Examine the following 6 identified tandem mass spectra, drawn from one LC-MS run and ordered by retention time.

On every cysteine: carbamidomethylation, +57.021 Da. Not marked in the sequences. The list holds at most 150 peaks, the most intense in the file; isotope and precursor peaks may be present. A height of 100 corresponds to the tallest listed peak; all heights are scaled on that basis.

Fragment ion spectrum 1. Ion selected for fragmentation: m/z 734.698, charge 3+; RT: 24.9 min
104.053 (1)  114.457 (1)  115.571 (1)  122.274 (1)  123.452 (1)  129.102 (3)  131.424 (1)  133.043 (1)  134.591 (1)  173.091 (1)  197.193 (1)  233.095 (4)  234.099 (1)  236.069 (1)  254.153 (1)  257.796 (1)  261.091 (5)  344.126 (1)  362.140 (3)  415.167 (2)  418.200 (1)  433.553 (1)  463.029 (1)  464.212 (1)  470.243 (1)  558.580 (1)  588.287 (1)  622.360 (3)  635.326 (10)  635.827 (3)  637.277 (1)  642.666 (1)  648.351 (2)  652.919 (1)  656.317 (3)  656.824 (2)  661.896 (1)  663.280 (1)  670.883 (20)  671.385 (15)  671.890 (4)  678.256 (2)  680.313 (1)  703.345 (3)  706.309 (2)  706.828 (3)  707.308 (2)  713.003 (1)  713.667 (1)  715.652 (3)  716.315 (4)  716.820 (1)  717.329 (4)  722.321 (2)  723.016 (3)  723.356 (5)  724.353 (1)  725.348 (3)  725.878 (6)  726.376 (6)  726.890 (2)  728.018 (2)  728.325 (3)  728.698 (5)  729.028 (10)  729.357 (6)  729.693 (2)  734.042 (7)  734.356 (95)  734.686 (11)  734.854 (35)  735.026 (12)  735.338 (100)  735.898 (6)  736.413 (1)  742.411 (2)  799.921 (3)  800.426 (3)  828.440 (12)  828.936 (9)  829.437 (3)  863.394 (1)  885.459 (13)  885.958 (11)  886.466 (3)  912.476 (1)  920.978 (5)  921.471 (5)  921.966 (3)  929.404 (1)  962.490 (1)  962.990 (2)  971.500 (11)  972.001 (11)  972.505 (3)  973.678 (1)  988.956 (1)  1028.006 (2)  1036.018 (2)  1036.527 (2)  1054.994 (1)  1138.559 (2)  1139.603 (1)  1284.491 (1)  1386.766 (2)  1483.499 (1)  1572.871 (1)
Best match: METANGEEPPAGPPVSLHGRR
Confidence: 90%
Alternatives: none
Explained intensity: 33%
Identified fragments:
y13++: 670.883
y13++ M+1: 671.385
y17++: 885.459
y16++: 828.440
y17++ M+1: 885.958
y19++ M+1: 972.001
y19++: 971.500
precursor-NH3+++: 729.028
y16++ M+1: 828.936
precursor-NH3+++ M+1: 729.357
precursor-H2O+++: 728.698
y18++ M+1: 921.471
b2: 261.091
y18++: 920.978
a2: 233.095
y13++ M+2: 671.890
y19++ M+2: 972.505
y15++ M+1: 800.426
y15++: 799.921
y12++: 622.360
y18++ M+2: 921.966
y17++ M+2: 886.466
b3: 362.140
y16++ M+2: 829.437
y20++ M+1: 1036.527
y19-NH3++: 962.990
precursor-NH3+++ M+2: 729.693
y20++: 1036.018
b4-H2O: 415.167
y14-NH3++: 726.890
y19-H2O++: 962.490
imm(M): 104.053
b3-H2O: 344.126
int(TA): 173.091
a2 M+1: 234.099

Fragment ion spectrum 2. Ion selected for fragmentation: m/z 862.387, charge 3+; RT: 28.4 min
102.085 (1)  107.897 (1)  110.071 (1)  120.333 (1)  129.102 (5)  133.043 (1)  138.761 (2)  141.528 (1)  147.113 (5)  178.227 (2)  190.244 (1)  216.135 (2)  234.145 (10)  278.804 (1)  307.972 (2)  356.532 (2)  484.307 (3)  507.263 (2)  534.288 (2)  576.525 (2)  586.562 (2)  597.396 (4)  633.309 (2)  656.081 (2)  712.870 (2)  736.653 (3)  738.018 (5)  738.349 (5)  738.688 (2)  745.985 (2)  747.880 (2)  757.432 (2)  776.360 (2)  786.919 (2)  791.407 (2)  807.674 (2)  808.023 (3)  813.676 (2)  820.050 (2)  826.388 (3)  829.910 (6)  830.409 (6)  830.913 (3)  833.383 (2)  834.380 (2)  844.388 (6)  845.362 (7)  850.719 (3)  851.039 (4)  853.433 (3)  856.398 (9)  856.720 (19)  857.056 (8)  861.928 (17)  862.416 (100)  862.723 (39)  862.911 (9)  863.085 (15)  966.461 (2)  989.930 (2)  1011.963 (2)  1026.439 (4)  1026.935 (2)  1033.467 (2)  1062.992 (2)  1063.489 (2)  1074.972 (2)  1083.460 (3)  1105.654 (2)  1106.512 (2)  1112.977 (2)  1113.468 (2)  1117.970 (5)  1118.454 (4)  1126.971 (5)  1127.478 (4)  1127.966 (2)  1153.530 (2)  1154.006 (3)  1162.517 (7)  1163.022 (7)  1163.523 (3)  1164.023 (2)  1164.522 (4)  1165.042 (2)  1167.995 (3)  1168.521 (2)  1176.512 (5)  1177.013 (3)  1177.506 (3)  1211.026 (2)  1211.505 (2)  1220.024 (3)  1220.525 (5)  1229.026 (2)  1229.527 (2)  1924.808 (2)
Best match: EEDSGHYWCRIYRPSDNSVSK
Confidence: 90%
Alternatives: none
Explained intensity: 28%
Identified fragments:
precursor-NH3+++: 856.720
y2: 234.145
precursor-NH3+++ M+1: 857.056
y18+++ M+1: 738.349
b18-H2O++: 1117.970
y1-H2O: 129.102
b20++ M+1: 1220.525
b19++: 1176.512
b18++: 1126.971
y1: 147.113
y18+++: 738.018
b18++ M+1: 1127.478
b18-NH3++: 1118.454
b16++: 1026.439
b20++: 1220.024
b17++: 1083.460
b19++ M+2: 1177.506
b19-NH3++: 1167.995
b19++ M+1: 1177.013
y5: 534.288
b20-H2O++: 1211.026
y17++: 1062.992
y19+++: 776.360
b16++ M+1: 1026.935
b20-NH3++: 1211.505
y17++ M+1: 1063.489
y18+++ M+2: 738.688
y18++: 1106.512
y2-H2O: 216.135
imm(H): 110.071
imm(C(cam)): 133.043

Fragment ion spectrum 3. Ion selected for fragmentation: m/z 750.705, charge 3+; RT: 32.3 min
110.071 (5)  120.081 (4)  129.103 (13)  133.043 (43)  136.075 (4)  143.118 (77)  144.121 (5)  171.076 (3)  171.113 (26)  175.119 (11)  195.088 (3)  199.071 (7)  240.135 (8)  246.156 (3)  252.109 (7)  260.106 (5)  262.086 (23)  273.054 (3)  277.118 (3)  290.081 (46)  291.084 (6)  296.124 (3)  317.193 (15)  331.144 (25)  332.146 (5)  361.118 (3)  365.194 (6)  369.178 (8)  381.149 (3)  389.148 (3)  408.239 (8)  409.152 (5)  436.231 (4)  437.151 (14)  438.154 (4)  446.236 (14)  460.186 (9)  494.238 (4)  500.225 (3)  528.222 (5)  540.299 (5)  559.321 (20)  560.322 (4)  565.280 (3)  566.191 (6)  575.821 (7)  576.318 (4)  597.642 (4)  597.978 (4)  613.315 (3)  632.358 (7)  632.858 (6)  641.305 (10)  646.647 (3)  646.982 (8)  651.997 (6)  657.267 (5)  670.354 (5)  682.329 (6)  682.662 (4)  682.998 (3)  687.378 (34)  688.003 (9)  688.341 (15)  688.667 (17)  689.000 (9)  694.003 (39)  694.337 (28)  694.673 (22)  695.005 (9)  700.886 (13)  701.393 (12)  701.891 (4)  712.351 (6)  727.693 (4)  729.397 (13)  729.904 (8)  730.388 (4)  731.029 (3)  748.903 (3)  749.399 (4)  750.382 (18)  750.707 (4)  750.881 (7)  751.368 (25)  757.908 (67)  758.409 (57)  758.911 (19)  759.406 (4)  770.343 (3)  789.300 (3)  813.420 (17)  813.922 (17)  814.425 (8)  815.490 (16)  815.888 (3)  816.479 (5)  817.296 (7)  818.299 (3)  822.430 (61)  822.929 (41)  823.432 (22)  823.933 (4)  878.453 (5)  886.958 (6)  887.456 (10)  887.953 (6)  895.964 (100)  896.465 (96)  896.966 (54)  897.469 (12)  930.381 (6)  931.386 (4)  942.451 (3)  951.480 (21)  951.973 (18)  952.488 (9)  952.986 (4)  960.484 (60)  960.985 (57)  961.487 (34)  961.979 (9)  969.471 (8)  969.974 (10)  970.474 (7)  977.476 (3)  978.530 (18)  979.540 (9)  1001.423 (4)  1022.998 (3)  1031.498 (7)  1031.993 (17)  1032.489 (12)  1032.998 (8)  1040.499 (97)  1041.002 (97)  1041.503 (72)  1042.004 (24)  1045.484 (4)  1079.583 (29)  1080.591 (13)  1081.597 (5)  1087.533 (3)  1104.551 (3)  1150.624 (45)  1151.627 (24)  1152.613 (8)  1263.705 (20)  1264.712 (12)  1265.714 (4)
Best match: AVCEFEGGHLATYKQLEAAR
Confidence: 99%
Alternatives: none
Explained intensity: 83%
Identified fragments:
y16++: 895.964
y18++: 1040.499
y18++ M+1: 1041.002
y16++ M+1: 896.465
a2: 143.118
y18++ M+2: 1041.503
y14++: 757.908
y15++: 822.430
y17++: 960.484
y14++ M+1: 758.409
y17++ M+1: 960.985
y16++ M+2: 896.966
int(CE): 290.081
y10: 1150.624
imm(C(cam)): 133.043
y15++ M+1: 822.929
y18+++: 694.003
y6: 687.378
y17++ M+2: 961.487
y9: 1079.583
y18+++ M+1: 694.337
b2: 171.113
b3: 331.144
y18++ M+3: 1042.004
y10 M+1: 1151.627
int(CE-CO): 262.086
y15++ M+2: 823.432
y18+++ M+2: 694.673
y17-H2O++: 951.480
y11: 1263.705
y5: 559.321
y14++ M+2: 758.911
y8: 978.530
y18-NH3++: 1031.993
y15-H2O++: 813.420
y15-H2O++ M+1: 813.922
y3: 317.193
int(CEF): 437.151
y4: 446.236
y9 M+1: 1080.591
y12++: 700.886
y13++: 729.397
y11 M+1: 1264.712
y16++ M+3: 897.469
y12++ M+1: 701.393
y18-NH3++ M+1: 1032.489
y1: 175.119
y16-NH3++: 887.456
b4: 460.186
y8 M+1: 979.540
y18+++ M+3: 695.005
y15-H2O++ M+2: 814.425
y18-NH3++ M+2: 1032.998
y7++: 408.239
y13++ M+1: 729.904
y18-H2O++: 1031.498
y10++: 575.821
y11++: 632.358
int(GGH): 252.109
y16-H2O++: 886.958
y11++ M+1: 632.858
int(CEFE): 566.191
int(GGHL): 365.194
y16-NH3++ M+1: 887.953
int(CE) M+1: 291.084
int(VC): 260.106
a2 M+1: 144.121
imm(H): 110.071
y9++: 540.299
b3 M+1: 332.146
y6-NH3: 670.354
y9 M+2: 1081.597
y15++ M+3: 823.933
precursor+++: 750.707
y14-H2O++ M+1: 749.399
y12++ M+2: 701.891
y14++ M+3: 759.406
y5 M+1: 560.322
y11 M+2: 1265.714
imm(F): 120.081
y10++ M+1: 576.318
imm(Y): 136.075
int(CEF) M+1: 438.154
int(EGGH): 381.149
y2: 246.156
int(GH): 195.088
int(VCE): 389.148
y14-H2O++: 748.903
int(EF): 277.118

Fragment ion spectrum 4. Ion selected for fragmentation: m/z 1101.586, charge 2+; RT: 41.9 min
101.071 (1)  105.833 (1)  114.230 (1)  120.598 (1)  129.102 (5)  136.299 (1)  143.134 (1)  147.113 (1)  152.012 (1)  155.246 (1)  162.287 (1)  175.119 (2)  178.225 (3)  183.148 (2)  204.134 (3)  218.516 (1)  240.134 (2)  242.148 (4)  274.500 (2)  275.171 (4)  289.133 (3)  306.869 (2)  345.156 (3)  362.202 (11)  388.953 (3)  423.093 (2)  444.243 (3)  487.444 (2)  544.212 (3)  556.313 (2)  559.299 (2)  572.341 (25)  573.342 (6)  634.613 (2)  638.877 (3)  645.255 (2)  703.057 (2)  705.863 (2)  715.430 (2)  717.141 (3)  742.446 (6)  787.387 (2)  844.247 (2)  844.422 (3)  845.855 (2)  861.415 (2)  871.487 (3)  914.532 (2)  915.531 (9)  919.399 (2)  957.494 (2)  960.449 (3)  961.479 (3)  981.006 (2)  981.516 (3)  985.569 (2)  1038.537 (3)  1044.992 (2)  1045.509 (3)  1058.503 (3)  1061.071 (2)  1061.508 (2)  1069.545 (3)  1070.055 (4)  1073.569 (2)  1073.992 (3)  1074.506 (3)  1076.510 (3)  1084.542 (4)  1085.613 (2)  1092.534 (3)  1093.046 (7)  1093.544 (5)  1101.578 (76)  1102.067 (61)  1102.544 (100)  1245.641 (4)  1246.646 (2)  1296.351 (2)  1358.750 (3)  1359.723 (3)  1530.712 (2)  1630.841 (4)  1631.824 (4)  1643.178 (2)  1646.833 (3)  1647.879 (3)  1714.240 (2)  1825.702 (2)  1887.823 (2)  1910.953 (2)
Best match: LQSGAVCKLCTLEGLPLSAGK
Confidence: 99%
Alternatives: none
Explained intensity: 35%
Identified fragments:
precursor++: 1101.578
y6: 572.341
y4: 362.202
y6 M+1: 573.342
y8: 742.446
y1-H2O: 129.102
y12: 1245.641
y3: 275.171
b15: 1630.841
b2: 242.148
y19++ M+1: 981.516
y13: 1358.750
y9: 871.487
y15: 1646.833
b8: 844.422
y2: 204.134
y19++: 981.006
y11: 1085.613
b6: 556.313
y12 M+1: 1246.646
b18-NH3: 1910.953
y1: 147.113
imm(Q): 101.071

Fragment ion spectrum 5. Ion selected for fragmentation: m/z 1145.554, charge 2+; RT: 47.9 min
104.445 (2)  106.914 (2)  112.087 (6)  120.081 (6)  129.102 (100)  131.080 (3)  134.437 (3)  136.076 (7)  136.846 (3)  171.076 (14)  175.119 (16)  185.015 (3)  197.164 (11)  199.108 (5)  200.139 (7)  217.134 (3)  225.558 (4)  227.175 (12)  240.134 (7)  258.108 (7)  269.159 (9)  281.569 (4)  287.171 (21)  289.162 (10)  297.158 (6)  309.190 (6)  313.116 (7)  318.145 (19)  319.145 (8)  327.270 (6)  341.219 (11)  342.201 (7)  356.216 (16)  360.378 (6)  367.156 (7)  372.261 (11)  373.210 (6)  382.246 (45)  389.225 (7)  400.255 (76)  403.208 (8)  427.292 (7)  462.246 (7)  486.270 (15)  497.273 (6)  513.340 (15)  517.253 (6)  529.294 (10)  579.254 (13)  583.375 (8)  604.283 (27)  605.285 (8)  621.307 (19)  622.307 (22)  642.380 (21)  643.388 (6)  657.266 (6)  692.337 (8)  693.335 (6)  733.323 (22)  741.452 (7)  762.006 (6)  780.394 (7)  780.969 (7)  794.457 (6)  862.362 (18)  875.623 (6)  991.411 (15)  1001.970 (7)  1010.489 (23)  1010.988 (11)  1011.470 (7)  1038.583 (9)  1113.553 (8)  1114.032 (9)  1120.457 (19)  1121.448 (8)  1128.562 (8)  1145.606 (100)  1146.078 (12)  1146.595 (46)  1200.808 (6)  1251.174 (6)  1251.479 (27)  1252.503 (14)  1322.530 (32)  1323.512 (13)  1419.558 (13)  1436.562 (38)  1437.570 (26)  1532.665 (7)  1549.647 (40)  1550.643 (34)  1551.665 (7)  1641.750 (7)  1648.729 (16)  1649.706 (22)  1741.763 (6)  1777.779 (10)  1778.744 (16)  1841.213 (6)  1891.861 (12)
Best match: SAKLLEVLNAMEEEESNNNR
Confidence: 99%
Alternatives: none
Explained intensity: 45%
Identified fragments:
b4: 400.255
b4-H2O: 382.246
y13: 1549.647
y12: 1436.562
y13 M+1: 1550.643
y11: 1322.530
y10: 1251.479
y5: 604.283
y12 M+1: 1437.570
y6: 733.323
b3: 287.171
b6: 642.380
y9: 1120.457
y7: 862.362
y14: 1648.729
y1: 175.119
int(LLE): 356.216
b5: 513.340
y8: 991.411
y12-NH3: 1419.558
int(LL): 227.175
a4: 372.261
y2: 289.162
y15: 1777.779
b3-H2O: 269.159
y3: 403.208
y5 M+1: 605.285
int(AK): 200.139
b7: 741.452
int(LEV): 342.201
imm(R-NH3): 112.087
y4: 517.253
b6 M+1: 643.388
a2: 131.080

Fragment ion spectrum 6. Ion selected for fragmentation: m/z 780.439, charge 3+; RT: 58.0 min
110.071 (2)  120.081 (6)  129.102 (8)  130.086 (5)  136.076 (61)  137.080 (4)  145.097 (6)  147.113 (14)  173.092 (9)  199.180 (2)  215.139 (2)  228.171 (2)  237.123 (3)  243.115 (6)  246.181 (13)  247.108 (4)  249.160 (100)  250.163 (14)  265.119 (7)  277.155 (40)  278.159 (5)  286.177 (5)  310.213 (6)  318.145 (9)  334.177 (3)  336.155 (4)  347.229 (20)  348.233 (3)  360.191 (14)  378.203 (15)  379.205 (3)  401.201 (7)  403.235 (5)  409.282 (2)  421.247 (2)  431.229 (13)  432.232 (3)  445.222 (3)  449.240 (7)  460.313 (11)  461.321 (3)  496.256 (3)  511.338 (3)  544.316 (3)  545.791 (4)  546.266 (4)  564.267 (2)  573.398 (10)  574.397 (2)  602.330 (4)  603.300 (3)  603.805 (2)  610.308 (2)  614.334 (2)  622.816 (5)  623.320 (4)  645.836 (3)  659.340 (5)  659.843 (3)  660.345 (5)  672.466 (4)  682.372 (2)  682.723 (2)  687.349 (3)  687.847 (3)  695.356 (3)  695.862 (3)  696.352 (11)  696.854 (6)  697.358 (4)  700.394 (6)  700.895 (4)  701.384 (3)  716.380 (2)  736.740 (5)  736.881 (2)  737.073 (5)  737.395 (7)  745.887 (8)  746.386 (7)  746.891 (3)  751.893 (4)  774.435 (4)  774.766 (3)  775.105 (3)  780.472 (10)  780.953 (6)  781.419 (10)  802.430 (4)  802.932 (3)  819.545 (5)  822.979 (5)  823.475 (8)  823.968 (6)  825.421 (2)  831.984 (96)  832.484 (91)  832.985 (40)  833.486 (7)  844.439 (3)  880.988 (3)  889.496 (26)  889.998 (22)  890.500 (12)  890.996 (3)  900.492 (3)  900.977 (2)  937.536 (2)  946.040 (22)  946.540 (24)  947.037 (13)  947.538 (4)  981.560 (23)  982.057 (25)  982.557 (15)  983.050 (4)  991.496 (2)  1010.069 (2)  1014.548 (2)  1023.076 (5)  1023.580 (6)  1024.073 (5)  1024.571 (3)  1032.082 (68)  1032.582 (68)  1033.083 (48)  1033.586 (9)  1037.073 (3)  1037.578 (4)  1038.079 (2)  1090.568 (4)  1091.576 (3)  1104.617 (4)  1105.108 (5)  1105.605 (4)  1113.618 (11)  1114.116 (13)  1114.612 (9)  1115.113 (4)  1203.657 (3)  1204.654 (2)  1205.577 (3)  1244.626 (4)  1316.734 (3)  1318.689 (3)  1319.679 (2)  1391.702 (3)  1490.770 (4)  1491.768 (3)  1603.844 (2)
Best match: IYTALDPFRVNTEFVLLTVK
Confidence: 99%
Alternatives: none
Explained intensity: 80%
Identified fragments:
a2: 249.160
y14++: 831.984
y14++ M+1: 832.484
y18++: 1032.082
y18++ M+1: 1032.582
imm(Y): 136.076
y18++ M+2: 1033.083
y14++ M+2: 832.985
b2: 277.155
y15++: 889.496
y17++ M+1: 982.057
y16++ M+1: 946.540
y17++: 981.560
y16++: 946.040
y15++ M+1: 889.998
y3: 347.229
y17++ M+2: 982.557
b3: 378.203
y1: 147.113
a2 M+1: 250.163
b3-H2O: 360.191
y2: 246.181
y19++ M+1: 1114.116
b4-H2O: 431.229
y16++ M+2: 947.037
y15++ M+2: 890.500
y4: 460.313
y19++: 1113.618
y5: 573.398
y19++ M+2: 1114.612
y18++ M+3: 1033.586
int(TA): 173.092
int(YTA-H2O): 318.145
y14-NH3++: 823.475
y1-H2O: 129.102
int(YT): 265.119
int(TALD): 401.201
b4: 449.240
y14++ M+3: 833.486
y18-H2O++ M+1: 1023.580
int(TA-CO): 145.097
imm(F): 120.081
b2 M+1: 278.159
y19-NH3++: 1105.108
y1-NH3: 130.086
int(TAL): 286.177
y18-H2O++: 1023.076
y14-H2O++: 822.979
b6-H2O: 659.340
y18-H2O++ M+2: 1024.073
precursor-H2O+++: 774.435
int(YTA): 336.155
y19-NH3++ M+1: 1105.605
imm(Y) M+1: 137.080
y17++ M+3: 983.050
y19++ M+3: 1115.113
y6: 672.466
y19-H2O++: 1104.617
y16++ M+3: 947.538
b13-H2O++: 751.893
int(YT-H2O): 247.108
y15++ M+3: 890.996
int(YT-CO): 237.123
precursor-H2O+++ M+1: 774.766
y3 M+1: 348.233
b5-H2O: 544.316
b4-H2O M+1: 432.232
y18-H2O++ M+3: 1024.571
y15-NH3++: 880.988
precursor-H2O+++ M+2: 775.105
y4 M+1: 461.321
b3 M+1: 379.205
a4: 421.247
y5 M+1: 574.397
b14-H2O++: 825.421
y2-H2O: 228.171
int(LT): 215.139

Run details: The sample: run type: standard. MS/MS fragmentation: HCD. Source: synthetic peptides.